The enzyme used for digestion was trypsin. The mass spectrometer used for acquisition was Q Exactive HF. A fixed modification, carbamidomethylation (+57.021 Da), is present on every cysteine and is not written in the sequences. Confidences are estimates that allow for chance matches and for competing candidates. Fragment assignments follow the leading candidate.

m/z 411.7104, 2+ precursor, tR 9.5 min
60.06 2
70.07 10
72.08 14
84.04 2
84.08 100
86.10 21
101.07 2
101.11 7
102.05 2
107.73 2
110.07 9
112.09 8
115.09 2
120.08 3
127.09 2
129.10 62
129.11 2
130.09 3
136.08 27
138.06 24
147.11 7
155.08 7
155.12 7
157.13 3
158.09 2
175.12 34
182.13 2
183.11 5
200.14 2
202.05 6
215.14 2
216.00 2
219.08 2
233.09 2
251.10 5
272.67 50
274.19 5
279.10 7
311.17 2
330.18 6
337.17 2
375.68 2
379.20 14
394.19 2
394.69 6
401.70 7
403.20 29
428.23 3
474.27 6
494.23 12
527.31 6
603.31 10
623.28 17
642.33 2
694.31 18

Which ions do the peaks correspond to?
84.04 -> imm. E-H2O; 84.08 -> imm. K-NH3; 101.11 -> a1; 102.05 -> imm. E; 112.09 -> imm. R-NH3; 120.08 -> imm. F; 129.11 -> imm. R; 158.09 -> y1-NH3; 175.12 -> y1; 182.13 -> b2-H2O; 183.11 -> b2-NH3; 200.14 -> b2; 311.17 -> b3-H2O; 403.20 -> precursor-NH3²⁺; 494.23 -> y4; 623.28 -> y5; 694.31 -> y6

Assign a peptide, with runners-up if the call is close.
KAEGFDR
Certainty: secure

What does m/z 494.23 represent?
At m/z 494.23: y4, corresponding to the last 4 residues (GFDR), charge 1+.

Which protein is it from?
Heterochromatin protein 1 (100113560, A0A7M7GFS1), residues 108 to 114.